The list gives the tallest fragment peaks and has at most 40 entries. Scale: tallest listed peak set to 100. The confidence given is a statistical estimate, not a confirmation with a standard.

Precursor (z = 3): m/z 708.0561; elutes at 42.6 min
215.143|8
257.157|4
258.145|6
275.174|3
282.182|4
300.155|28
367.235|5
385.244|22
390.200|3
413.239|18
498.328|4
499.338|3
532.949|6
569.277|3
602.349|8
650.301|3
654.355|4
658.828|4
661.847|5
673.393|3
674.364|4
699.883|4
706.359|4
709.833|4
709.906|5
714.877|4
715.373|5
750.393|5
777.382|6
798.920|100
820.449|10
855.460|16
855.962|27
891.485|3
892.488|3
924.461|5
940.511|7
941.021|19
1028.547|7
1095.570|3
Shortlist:
#1 LEGIIPAIESAHAFAVLDQK	0.99
Calculated monoisotopic mass: 2121.1470 Da | Source protein: Tryptophan synthase beta chain (trpB, A0ABY0LUY4) | Protein positions: 345-364 | Neutral mass: 2121.146 Da
Interpreted peaks:
y2-NH3 258.145
y2 275.174
int IPA 282.182
b3 300.155
a4 385.244
y3 390.200
b4 413.239
y5 602.349
y6 673.393
y13-NH3++ 706.359
y13++ 714.877
y13++ isotope 715.373
y14++ 750.393
y15++ 798.920
y7 820.449
y16++ 855.460
y16++ isotope 855.962
y8 891.485
y8 isotope 892.488
y18++ 940.511
y9 1028.547

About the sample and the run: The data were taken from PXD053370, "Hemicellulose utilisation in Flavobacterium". The sample derives from Flavobacterium sp. F52. Conditions of this sample: strain: DSM2064 (UW101); material: whole cells; medium: minimal A medium with xyloglucan. The peptides result from digestion with trypsin. Mass spectrometer: Orbitrap Fusion.